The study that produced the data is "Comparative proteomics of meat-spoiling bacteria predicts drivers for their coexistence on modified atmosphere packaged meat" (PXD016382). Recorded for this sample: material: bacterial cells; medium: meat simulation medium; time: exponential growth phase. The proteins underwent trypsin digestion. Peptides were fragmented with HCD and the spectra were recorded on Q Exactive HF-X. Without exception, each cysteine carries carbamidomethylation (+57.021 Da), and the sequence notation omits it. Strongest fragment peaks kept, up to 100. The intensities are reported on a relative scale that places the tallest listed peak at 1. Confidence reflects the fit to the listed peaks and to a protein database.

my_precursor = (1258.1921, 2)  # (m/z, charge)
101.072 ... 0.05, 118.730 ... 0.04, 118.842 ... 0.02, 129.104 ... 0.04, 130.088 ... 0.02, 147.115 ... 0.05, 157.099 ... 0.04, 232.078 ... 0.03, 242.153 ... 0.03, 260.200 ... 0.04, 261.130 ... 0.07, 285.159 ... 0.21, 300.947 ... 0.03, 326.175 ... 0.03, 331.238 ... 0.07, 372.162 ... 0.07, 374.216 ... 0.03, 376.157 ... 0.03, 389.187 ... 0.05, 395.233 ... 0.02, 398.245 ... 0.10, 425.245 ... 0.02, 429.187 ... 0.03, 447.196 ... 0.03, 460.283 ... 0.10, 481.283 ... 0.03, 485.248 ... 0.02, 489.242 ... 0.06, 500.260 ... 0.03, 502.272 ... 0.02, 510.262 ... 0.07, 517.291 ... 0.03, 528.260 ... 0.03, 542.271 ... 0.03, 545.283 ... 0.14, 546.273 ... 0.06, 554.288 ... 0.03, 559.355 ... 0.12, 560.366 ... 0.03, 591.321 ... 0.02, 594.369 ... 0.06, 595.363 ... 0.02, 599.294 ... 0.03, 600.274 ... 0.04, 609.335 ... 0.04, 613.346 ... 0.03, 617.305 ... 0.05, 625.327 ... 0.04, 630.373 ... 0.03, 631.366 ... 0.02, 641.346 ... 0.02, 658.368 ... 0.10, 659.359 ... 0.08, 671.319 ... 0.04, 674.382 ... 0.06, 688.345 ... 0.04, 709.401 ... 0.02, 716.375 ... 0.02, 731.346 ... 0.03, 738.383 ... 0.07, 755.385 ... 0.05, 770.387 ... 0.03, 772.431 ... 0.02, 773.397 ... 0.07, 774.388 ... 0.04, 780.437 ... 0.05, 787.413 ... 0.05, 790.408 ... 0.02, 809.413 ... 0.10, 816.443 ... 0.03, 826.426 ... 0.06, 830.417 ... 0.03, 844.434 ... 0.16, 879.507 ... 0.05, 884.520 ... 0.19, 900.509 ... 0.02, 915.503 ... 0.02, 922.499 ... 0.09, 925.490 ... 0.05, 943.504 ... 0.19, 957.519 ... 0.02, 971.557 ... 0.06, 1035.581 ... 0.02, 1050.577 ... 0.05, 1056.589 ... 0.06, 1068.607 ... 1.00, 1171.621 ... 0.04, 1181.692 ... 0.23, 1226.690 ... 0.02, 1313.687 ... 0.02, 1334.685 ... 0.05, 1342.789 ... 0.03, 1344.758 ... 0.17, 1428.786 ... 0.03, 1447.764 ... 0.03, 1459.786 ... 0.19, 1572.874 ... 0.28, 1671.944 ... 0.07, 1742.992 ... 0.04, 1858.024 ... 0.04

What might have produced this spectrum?
GVQLM[+15.9949]LDAVLDYLPSPLDVEAIK - 0.99

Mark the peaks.
1068.61  y10
1572.87  y14
1181.69  y11
285.16  b3
1459.79  y13
884.52  y8
943.50  b9
1344.76  y12
844.43  b8
545.28  b5
559.36  y5
658.37  b6
460.28  y4
398.25  b4
1671.94  y15
773.40  b7
331.24  y3
261.13  int. LM[+15.9949]
510.26  int. PSPLD
674.38  y6
1056.59  b10
971.56  y9
489.24  int. LM[+15.9949]LD
826.43  b8-H2O
594.37  b6-CH4SO
879.51  b9-CH4SO
925.49  b9-H2O
755.39  b7-H2O
1334.69  b12
147.12  y1
101.07  Imm-Q
389.19  int. QLM[+15.9949]
780.44  b8-CH4SO
1742.99  y16
157.10  b2
129.10  a2
625.33  int. PLDVEA
609.34  int. PSPLDV
1858.02  y17
260.20  y2
1171.62  b11
1447.76  b13
447.20  int. M[+15.9949]LDA
630.37  a6
528.26  b5-NH3
376.16  int. M[+15.9949]LD
554.29  int. PLDVE
242.15  int. QL
481.28  b5-CH4SO
326.18  int. PLD
816.44  a8
374.22  int. LM[+15.9949]L
709.40  b7-CH4SO
915.50  a9
641.35  b6-NH3
395.23  int. LPSP
130.09  y1-NH3
425.25  int. PLDV

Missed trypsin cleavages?
No.

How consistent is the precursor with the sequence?
The calculated m/z equals 1258.1718; accordingly, the error equals +16.1 ppm.

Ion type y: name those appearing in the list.
y1, y2, y3, y4, y5, y6, y8, y9, y10, y11, y12, y13, y14, y15, y16 and y17.